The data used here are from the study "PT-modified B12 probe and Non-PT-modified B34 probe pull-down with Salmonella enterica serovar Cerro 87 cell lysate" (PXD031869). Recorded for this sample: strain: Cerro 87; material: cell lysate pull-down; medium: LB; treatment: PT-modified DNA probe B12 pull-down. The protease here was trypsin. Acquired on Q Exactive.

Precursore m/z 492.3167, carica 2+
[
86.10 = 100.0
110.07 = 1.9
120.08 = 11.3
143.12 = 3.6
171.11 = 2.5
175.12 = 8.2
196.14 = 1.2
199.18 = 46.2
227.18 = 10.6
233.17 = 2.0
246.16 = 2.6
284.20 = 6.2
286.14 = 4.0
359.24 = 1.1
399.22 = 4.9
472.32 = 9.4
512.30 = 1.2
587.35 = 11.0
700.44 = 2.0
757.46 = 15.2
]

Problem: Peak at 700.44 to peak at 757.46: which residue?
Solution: The peaks are 57.02 apart, matching glycine (G) with residue mass 57.02.

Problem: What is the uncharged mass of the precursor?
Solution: 982.619 Da = 2 × (m/z − 1.00728).

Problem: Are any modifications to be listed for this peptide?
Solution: No, nothing to report.

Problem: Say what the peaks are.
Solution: 175.12 y1 +R, 246.16 y2 +A, 359.24 y3 +I, 472.32 y4 +L, 587.35 y5 +D, 700.44 y6 +L, 757.46 y7 +G, 227.18 b2 +LL, 284.20 b3 +G, 199.18 a2, 143.12 int LG-CO, 171.11 int LG, 286.14 int GLD, 399.22 int LGLD, 86.10 immonium L/I

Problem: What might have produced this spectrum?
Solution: LLGLDLIAR
Match probability: 99%
Could also be: none

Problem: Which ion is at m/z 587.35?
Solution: mz=587.35; ion=y5; description=the last 5 residues (DLIAR), charge 1+

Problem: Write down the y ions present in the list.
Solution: y1, y2, y3, y4, y5, y6 and y7.

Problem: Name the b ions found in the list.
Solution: b2 and b3.